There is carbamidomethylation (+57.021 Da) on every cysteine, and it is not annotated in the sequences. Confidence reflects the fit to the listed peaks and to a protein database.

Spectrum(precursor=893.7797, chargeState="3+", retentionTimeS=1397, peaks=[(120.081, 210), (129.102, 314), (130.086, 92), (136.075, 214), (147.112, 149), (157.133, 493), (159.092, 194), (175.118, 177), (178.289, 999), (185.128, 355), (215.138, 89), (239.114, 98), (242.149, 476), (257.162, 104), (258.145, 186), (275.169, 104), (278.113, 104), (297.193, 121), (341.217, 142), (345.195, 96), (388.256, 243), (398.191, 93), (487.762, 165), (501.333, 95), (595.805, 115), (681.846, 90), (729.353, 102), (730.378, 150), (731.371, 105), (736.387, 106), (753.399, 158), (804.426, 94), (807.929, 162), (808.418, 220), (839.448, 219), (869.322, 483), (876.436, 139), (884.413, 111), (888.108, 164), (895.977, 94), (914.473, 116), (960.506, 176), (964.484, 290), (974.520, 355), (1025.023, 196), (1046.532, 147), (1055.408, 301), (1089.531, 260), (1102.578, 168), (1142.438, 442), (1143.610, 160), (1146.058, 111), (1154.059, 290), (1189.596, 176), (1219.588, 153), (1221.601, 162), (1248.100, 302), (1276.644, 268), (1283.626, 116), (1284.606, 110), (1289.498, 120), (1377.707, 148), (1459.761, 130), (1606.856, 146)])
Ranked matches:
#1 LAGMEEEELAFSTKEEQQQLLQK [99%]
Formula: C115H187N29O42S
Monoisotopic mass: 2678.3109 Da
Bonds covered: 16 of 22
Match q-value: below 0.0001
Source protein: General transcription and DNA repair factor IIH helicase/translocase subunit XPB (Ercc3, P49135)
Species: Mus musculus
Measured neutral mass: 2678.317 Da
Order not shown by the fragments: S12-K14, E15-Q19
Identified fragments: y1+ +K 147.112; y2+ +Q 275.169; y3+ +L 388.256; y4+ +L 501.333; y9+ 1143.610; y12+ +STK 1459.761; y12++ 730.378; y13+ +F 1606.856; y14++ +A 839.448; y15++ +L 895.977; y16++ +E 960.506; y17++ +E 1025.023; y18++ +E 1089.531; y19++ +E 1154.059; y20++ +M 1219.588; y21++ +G 1248.100; y22++ +A 1283.626; b2+ +LA 185.128; b3+ +G 242.149; y1-H2O+ 129.102; y1-NH3+ 130.086; y2-H2O+ 257.162; y2-NH3+ 258.145; a2+ 157.133; precursor-NH3+++ 888.108; immonium F 120.081

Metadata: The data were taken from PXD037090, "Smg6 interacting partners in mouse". Sample species: Mus musculus. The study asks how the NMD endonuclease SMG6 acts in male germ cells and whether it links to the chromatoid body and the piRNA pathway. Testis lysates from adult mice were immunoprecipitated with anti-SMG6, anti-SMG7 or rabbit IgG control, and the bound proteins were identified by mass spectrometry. Conditions of this sample: material: chromatoid body from testis; genotype: Smg6 germ-cell conditional knockout (Ngn3-Cre); extract: DDX4 immunoprecipitation (chromatoid body isolation). Cleaved with trypsin. Instrument: LTQ Orbitrap Elite, HCD.